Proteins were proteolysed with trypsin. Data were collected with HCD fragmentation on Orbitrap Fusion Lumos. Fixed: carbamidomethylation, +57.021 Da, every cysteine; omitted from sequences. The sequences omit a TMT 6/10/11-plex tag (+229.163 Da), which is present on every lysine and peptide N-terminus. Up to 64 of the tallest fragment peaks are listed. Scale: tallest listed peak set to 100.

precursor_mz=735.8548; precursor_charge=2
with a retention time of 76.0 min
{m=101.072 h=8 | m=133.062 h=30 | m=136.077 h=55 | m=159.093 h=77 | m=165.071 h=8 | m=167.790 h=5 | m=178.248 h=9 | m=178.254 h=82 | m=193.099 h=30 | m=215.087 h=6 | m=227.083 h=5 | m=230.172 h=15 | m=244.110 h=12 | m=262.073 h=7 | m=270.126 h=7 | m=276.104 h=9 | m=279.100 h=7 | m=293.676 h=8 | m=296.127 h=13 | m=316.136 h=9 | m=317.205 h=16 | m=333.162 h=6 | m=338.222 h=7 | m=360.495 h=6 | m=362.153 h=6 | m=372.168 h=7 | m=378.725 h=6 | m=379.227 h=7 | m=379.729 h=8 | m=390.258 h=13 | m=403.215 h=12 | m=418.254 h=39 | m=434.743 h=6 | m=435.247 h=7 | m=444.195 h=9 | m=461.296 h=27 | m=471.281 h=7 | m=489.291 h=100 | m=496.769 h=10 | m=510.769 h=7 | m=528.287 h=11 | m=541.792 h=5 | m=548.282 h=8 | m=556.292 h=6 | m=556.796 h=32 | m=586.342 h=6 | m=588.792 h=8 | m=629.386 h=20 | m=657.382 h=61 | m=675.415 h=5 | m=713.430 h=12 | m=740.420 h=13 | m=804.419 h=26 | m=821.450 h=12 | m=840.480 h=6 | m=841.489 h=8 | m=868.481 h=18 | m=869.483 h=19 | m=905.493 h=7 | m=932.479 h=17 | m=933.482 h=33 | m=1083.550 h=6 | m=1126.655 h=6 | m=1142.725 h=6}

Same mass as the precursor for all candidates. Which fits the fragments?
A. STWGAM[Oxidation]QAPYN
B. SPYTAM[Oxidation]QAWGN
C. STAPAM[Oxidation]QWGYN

Choice C (STAPAM[Oxidation]QWGYN). Matched b and y ions by option: 4 for A, 2 for B and 9 for C.

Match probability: 0.99
What each peak is: 489.291 [b3]; 159.093 [imm(W)]; 657.382 [b5]; 136.077 [imm(Y)]; 418.254 [b2]; 133.062 [y1]; 461.296 [a3]; 804.419 [b6]; 629.386 [a5]; 869.483 [b7-CH4SO 13C]; 868.481 [b7-CH4SO]; 932.479 [b7]; 317.205 [b1]; 230.172 [intact tag]; 740.420 [b6-CH4SO]; 390.258 [a2]; 296.127 [y2]; 244.110 [internal WG]; 316.136 [internal PAM[Oxidation]]; 444.195 [internal PAM[Oxidation]Q]; 276.104 [internal M[Oxidation]Q]; 101.072 [imm(Q)]; 279.100 [y2-NH3]; 471.281 [b3-H2O]; 372.168 [internal QWG]; 586.342 [b4]